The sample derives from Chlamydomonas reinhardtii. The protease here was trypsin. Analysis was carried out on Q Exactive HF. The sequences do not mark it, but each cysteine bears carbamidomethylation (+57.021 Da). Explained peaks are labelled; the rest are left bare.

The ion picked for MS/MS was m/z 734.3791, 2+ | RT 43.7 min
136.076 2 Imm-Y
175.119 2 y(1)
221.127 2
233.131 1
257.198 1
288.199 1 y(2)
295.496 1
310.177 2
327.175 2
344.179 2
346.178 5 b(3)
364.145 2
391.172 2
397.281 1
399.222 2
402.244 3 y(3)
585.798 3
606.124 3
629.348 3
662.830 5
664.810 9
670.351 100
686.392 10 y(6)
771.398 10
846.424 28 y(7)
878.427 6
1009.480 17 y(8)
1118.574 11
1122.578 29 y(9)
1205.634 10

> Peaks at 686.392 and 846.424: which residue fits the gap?
For a gap of 160.032, the match is cysteine (C) with carbamidomethylation, with residue mass 160.031.

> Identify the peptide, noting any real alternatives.
1. VVM[Oxidation]LYCGLNNIR (secure, 99%)

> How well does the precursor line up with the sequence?
The mass error is +4.3 ppm, as the calculated m/z is 734.3760.

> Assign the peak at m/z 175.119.
m/z 175.119 = y(1); the last residue (R), charge 1+.